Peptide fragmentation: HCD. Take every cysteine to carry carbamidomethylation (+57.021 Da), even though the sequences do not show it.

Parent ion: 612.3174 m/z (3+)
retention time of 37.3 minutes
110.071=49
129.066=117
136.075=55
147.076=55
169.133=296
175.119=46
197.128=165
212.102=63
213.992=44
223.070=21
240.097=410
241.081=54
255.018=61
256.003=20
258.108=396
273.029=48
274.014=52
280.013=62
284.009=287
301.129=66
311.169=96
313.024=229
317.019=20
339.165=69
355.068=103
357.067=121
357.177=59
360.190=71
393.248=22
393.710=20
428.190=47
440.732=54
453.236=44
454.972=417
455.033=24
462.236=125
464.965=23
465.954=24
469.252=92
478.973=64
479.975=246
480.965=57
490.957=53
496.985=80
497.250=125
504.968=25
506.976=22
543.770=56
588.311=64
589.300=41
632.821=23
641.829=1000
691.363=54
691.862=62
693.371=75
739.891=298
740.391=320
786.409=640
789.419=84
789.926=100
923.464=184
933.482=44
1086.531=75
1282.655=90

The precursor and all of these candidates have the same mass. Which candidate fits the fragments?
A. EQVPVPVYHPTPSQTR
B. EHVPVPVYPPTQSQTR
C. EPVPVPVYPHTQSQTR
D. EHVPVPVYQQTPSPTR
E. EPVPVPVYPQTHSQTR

Select A (EQVPVPVYHPTPSQTR).

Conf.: 0.99
Matched peaks:
110.071,immonium H
136.075,immonium Y
169.133,VP-CO internal
175.119,y1
197.128,VP internal
240.097,b2-H2O
241.081,b2-NH3
258.108,b2
301.129,YH internal
339.165,b3-H2O
357.177,b3
360.190,PVY internal
393.248,VPVP internal
393.710,y7²⁺
453.236,y8-H2O²⁺
462.236,y8²⁺
497.250,PVYH internal
543.770,y9²⁺
588.311,y5
632.821,y11-H2O²⁺
641.829,y11²⁺
691.363,y12²⁺
691.862,y12²⁺ isotope
693.371,PVPVYH internal
739.891,y13²⁺
740.391,y13²⁺ isotope
786.409,y7
789.419,y14²⁺
789.926,y14²⁺ isotope
923.464,y8
1086.531,y9
1282.655,y11